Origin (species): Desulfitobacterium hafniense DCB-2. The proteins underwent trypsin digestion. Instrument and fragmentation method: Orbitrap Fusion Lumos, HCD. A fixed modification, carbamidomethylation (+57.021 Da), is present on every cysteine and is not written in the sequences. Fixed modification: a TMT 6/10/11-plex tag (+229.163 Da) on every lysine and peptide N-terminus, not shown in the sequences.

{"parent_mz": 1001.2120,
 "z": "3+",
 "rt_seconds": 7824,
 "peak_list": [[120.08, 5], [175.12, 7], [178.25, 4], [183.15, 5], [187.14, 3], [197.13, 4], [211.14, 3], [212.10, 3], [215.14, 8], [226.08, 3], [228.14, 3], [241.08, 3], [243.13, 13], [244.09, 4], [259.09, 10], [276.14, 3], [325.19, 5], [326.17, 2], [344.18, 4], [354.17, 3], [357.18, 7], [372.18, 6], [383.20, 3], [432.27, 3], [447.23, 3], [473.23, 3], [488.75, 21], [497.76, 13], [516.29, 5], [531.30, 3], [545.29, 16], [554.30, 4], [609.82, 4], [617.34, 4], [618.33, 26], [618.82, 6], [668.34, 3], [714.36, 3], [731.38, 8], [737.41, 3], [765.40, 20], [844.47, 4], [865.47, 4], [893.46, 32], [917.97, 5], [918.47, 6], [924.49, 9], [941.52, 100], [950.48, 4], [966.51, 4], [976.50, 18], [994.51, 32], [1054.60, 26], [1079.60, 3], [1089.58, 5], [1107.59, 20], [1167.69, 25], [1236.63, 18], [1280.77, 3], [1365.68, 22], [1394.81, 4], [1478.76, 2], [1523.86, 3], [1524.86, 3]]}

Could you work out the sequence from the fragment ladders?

Given a precursor m/z of 1001.2120 and a charge of 3+, the neutral mass equals 3000.614 Da.

We read the y series from the C-terminus, starting from water plus a proton (19.018):
y1 175.12: +156.10 = R
y 516.29: +341.17 = a gap, not read here
y 617.34: +101.05 = T
y 731.38: +114.04 = N
y 844.47: +113.09 = L/I
y 941.52: +97.05 = P
y 1054.60: +113.08 = L/I
y 1167.69: +113.09 = L/I
y 1280.77: +113.08 = L/I
y 1394.81: +114.04 = N
y 1523.86: +129.05 = E
Difference between MH+ and the last y ion: 1477.76 = a gap, not read here

b series from the N-terminal end, starting value H+ (1.007):
b2 432.27: +431.26 = a gap consistent with T + T, after taking off the terminal +229.16
b 618.33: +186.06 = possibly W, or A + D, or E + G (order not shown)
b 765.40: +147.07 = F
b 893.46: +128.06 = Q
b 994.51: +101.05 = T
b 1107.59: +113.08 = L/I
b 1236.63: +129.04 = E
b 1365.68: +129.05 = E
b 1478.76: +113.08 = L/I

The steps fix [431.26][186.06]FQTLEELENLLLPLNT[341.17]R, where a mass stands for residues that they leave open. Mass does not tell L from I, so L stands for either.

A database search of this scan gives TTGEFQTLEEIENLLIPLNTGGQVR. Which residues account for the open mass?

431.26 = (tmt)-TT (calculated 431.258)
186.06 = GE (calculated 186.064)
341.17 = GGQV (calculated 341.170)
Whole peptide: calculated 3000.597 Da, measured 3000.614.

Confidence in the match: 99%
Identified fragments:
immonium F 120.08
y1 175.12
int. IP-CO 183.15
int. TL-CO 187.14
int. TL-H2O 197.13
int. IP 211.14
int. TL 215.14
int. EN-H2O 226.08
int. NL 228.14
int. EE-H2O 241.08
int. LE 243.13
int. EN 244.09
int. EE 259.09
int. FQ 276.14
int. PLN 325.19
int. TLE-H2O 326.17
int. TLE 344.18
int. LEE-H2O 354.17
int. IEN 357.18
int. LEE 372.18
b2 432.27
int. TLEE 473.23
y5 516.29
y6 617.34
b4 618.33
y7-NH3 714.36
y7 731.38
a5 737.41
b5 765.40
y8 844.47
a6 865.47
b6 893.46
y9-NH3 924.49
y9 941.52
a7 966.51
b7-H2O 976.50
b7 994.51
y10 1054.60
a8 1079.60
b8-H2O 1089.58
b8 1107.59
y11 1167.69
b9 1236.63
y12 1280.77
b10 1365.68
y13 1394.81
b11 1478.76
y14 1523.86
y14 iso1 1524.86